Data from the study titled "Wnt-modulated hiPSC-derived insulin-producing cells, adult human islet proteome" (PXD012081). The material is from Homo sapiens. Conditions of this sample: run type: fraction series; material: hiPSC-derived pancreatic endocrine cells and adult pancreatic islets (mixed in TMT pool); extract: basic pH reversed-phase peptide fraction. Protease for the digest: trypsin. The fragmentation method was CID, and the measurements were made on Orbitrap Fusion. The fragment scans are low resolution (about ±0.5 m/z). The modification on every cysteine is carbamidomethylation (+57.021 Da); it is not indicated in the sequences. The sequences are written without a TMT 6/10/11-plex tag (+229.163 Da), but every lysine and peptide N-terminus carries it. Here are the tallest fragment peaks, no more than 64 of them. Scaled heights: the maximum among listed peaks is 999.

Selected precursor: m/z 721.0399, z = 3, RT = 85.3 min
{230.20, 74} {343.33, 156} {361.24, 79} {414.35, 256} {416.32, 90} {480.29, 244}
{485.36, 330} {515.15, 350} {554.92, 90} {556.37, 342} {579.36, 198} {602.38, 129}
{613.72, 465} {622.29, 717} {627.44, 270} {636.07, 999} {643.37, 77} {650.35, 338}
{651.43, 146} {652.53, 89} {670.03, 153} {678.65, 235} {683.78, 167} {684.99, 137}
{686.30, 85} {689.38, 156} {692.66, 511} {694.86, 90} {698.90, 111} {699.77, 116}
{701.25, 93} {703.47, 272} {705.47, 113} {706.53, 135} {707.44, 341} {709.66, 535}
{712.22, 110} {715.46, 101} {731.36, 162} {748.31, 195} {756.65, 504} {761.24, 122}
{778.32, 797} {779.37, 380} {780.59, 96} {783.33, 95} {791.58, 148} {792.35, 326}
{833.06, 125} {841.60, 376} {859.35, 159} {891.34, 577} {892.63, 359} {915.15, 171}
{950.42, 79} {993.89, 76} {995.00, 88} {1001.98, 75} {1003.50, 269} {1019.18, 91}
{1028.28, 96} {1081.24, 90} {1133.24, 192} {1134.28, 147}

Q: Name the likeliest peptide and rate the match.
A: SVVSEQCNHLQAVFASR (99%)

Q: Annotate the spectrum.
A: 416.32: b2 | 480.29: y4 | 515.15: b3 or y9++ | 579.36: y5 | 602.38: b4 | 636.07: b9++ | 650.35: y6 | 651.43: y6 M+1 | 692.66: b10++ | 731.36: b5 | 756.65: b11++ | 778.32: y7 | 779.37: y7 M+1 | 792.35: b12++ | 841.60: b13++ | 859.35: b6 | 891.34: y8 | 915.15: b14++ | 950.42: b15++ | 993.89: b16++

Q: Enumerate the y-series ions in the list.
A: y4, y5, y6, y7 and y8.

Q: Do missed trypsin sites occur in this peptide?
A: No missed cleavages.